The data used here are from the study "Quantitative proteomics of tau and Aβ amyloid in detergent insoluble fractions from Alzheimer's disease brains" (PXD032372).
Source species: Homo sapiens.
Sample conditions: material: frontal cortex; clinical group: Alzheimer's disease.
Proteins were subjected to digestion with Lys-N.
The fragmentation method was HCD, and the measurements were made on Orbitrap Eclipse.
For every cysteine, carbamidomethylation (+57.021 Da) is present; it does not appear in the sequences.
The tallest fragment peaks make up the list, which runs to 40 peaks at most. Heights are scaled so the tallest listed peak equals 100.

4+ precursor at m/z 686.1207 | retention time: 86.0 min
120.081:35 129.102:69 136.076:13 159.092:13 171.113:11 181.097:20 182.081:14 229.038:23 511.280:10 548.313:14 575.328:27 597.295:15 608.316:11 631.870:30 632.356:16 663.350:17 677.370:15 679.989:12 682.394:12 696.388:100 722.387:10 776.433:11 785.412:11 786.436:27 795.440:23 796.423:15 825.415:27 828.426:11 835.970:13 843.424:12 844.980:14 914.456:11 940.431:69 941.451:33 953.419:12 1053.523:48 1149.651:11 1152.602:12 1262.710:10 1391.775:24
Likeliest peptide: KHVPRAVFVDLEPTVIDEVRTGTY
Confidence: 90%
Precursor error: -0.4 ppm | Bond coverage: 9 of 23 | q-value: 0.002 | Precursor neutral mass: 2740.454 Da | Specificity: one end was not made by the enzyme
Assignments: 120.081 immonium F, 136.076 immonium Y, 171.113 internal AV, 182.081 y1, 575.328 b10^2, 597.295 y5, 631.870 b11^2, 696.388 b12^2, 786.436 b14-H2O^2, 795.440 b14^2, 825.415 y7, 835.970 b15-H2O^2, 844.980 b15^2, 940.431 y8, 1053.523 y9, 1149.651 b10, 1152.602 y10, 1391.775 b12